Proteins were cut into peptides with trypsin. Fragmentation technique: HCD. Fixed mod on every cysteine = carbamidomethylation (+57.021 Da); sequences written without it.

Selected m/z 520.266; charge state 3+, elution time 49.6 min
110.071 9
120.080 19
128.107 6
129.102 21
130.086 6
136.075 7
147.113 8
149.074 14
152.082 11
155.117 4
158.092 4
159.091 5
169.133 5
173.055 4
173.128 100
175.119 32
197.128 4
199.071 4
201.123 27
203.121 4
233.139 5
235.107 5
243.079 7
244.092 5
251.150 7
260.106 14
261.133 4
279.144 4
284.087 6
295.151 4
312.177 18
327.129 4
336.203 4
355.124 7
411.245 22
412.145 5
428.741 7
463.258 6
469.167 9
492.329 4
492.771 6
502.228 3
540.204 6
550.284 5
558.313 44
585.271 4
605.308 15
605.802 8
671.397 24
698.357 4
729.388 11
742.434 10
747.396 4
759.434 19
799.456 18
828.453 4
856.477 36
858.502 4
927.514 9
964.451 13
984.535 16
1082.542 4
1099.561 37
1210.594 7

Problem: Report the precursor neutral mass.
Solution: A neutral mass of 1557.776 Da follows from (m/z − 1.00728) × 3.

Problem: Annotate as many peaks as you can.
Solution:
mz,ion
175.119,y(1) +R
312.177,y(2) +H
411.245,y(3) +V
558.313,y(4) +F
671.397,y(5) +L
336.203,y(5)(2+)
742.434,y(6) +A
799.456,y(7) +G
856.477,y(8) +G
428.741,y(8)(2+)
927.514,y(9) +A
984.535,y(10) +G
492.771,y(10)(2+)
1099.561,y(11) +N(+0.98)
550.284,y(11)(2+)
201.123,b(2) +TV
158.092,y(1)-17
295.151,y(2)-17
1082.542,y(11)-17
1210.594,y(12)-17
605.802,y(12)-17(2+)
173.128,a(2)
173.055,N(+0.98)G internal
244.092,QN(+0.98) internal
260.106,MQ internal
110.071,immonium H
120.080,immonium F

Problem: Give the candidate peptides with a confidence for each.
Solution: TVMQN(+0.98)GAGGALFVHR
Estimated probability: 99%
Also possible: none close

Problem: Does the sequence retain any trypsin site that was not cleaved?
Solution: The peptide contains none.

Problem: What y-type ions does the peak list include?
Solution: y1, y2, y3, y4, y5, y6, y7, y8, y9, y10 and y11.

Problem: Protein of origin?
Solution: NADH dehydrogenase [ubiquinone] flavoprotein 2, mitochondrial (NDUFV2, P19404), residues 28 to 42.